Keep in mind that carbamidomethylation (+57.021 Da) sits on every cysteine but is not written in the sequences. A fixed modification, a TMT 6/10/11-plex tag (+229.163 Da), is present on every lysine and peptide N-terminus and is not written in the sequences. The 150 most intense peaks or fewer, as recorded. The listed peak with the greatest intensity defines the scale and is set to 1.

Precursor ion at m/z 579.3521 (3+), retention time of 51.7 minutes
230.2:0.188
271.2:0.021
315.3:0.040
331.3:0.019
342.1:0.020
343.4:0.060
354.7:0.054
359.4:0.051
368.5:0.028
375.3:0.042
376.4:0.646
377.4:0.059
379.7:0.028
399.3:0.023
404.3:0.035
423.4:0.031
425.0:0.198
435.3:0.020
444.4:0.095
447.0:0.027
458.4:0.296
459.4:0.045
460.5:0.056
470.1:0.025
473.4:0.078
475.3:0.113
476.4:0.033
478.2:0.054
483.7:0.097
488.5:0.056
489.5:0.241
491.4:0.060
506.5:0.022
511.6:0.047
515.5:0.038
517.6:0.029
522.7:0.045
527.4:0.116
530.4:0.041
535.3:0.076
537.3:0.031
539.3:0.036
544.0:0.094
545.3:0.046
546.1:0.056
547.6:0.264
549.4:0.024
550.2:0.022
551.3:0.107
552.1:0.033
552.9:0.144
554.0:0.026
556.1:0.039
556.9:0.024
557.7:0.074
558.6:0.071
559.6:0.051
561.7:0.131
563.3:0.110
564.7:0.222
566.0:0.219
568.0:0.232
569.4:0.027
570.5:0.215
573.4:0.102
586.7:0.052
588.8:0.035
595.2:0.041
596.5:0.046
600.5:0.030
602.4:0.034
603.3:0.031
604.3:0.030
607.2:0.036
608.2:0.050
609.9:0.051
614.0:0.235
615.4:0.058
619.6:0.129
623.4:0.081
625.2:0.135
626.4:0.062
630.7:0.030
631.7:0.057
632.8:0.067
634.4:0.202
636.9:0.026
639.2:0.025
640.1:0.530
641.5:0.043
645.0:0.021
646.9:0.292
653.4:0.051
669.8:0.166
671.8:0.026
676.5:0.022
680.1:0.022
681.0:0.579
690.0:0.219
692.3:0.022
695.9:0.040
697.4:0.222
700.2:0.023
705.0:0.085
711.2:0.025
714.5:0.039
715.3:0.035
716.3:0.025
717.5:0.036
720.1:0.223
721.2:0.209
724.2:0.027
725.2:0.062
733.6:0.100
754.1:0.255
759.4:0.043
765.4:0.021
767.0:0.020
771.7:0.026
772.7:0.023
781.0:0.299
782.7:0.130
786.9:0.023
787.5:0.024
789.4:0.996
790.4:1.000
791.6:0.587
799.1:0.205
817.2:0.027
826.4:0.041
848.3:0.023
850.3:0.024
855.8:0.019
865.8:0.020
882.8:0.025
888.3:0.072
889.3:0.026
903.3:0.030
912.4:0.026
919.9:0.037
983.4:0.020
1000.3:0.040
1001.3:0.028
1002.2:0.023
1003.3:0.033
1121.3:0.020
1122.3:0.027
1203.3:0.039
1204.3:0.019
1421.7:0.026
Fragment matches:
y1 +K: 376.4
y2 +D: 491.4
y3++ +K: 425.0
y4++ +E: 489.5
y7++ +STL: 640.1
y8++ +D: 697.4
b1 +L: 343.4
b2 +D: 458.4
b3 +S: 545.3
b5 +TL: 759.4
b7++ +EK: 623.4
b8++ +D: 681.0
b3-H2O: 527.4
prec-H2O+++: 573.4
y1 13C: 377.4
b2 13C: 459.4
First choice: LDSTLEKDK [99%]
PTMs: only the fixed ones
Molecular formula: C68[13C]12H137N14[15N]3O24
Calculated mass: 1735.0336 Da
Error: +0.5 ppm
Share of listed intensity explained: 23%
Source protein: Mitochondrial inner membrane m-AAA protease component AFG3L2 (AFG3L2, Q9Y4W6)
Position in protein: 496-504
Precursor neutral mass: 1735.034 Da

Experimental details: The sample originates from Homo sapiens. Recorded for this sample: run type: fraction series; material: hiPSC-derived pancreatic endocrine cells and adult pancreatic islets (mixed in TMT pool); extract: basic pH reversed-phase peptide fraction. The peptides come from proteins digested with trypsin. Run on Orbitrap Fusion, fragmented with CID. Low-resolution MS/MS; allow 0.5 m/z on fragment masses.